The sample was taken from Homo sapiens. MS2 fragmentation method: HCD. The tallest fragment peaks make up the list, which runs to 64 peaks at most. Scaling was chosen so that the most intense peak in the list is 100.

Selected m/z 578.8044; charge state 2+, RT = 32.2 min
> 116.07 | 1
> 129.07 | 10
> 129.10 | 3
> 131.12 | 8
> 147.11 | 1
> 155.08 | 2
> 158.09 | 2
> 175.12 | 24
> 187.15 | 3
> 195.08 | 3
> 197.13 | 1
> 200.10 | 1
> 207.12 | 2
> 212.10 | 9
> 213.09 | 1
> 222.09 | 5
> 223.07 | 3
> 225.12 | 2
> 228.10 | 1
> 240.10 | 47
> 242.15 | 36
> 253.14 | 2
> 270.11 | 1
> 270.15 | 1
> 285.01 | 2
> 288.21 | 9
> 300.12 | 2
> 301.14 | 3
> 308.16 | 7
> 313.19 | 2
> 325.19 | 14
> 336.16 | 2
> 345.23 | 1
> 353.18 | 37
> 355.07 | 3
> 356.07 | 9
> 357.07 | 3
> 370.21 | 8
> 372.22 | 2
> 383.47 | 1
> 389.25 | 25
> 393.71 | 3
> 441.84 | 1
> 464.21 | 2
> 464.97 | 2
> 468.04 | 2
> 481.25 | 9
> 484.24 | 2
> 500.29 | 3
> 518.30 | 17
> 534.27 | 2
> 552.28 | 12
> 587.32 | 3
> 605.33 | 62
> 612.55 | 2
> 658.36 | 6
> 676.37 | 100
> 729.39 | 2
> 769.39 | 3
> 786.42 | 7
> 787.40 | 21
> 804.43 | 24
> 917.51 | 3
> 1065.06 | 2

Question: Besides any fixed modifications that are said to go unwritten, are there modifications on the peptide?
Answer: Yes; cyclisation to pyroglutamate on the N-terminus.

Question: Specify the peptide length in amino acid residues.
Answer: It contains 10 residues.

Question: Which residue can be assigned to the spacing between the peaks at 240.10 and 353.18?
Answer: The peaks are 113.08 apart, matching leucine or isoleucine (L/I) with residue mass 113.08.

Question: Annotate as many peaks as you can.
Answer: 175.12 = y1 +R | 288.21 = y2 +L | 389.25 = y3 +T | 518.30 = y4 +E | 605.33 = y5 +S | 676.37 = y6 +A | 804.43 = y7 +Q | 917.51 = y8 +L | 240.10 = b2 +[Gln->pyro-Glu]-QQ | 353.18 = b3 +L | 552.28 = b5 +QA | 158.09 = y1-NH3 | 372.22 = y3-NH3 | 500.29 = y4-H2O | 587.32 = y5-H2O | 658.36 = y6-H2O | 786.42 = y7-H2O | 787.40 = y7-NH3 | 393.71 = y7-H2O^2 | 222.09 = b2-H2O | 223.07 = b2-NH3 | 336.16 = b3-NH3 | 464.21 = b4-NH3 | 534.27 = b5-H2O | 212.10 = a2 | 325.19 = a3 | 200.10 = int. QA | 242.15 = int. QL | 313.19 = int. LQA | 370.21 = int. QLQ

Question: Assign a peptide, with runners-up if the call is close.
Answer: [Gln->pyro-Glu]-QQLQASETLR [high, 99%]

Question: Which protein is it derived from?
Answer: A-kinase anchor protein 9 (AKAP9, Q99996), residues 243 to 252.

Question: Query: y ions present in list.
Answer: y1, y2, y3, y4, y5, y6, y7 and y8.

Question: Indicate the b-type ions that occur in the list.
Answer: b2, b3 and b5.

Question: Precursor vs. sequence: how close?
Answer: The m/z should be 578.8015 in theory, so the error is +5.1 ppm.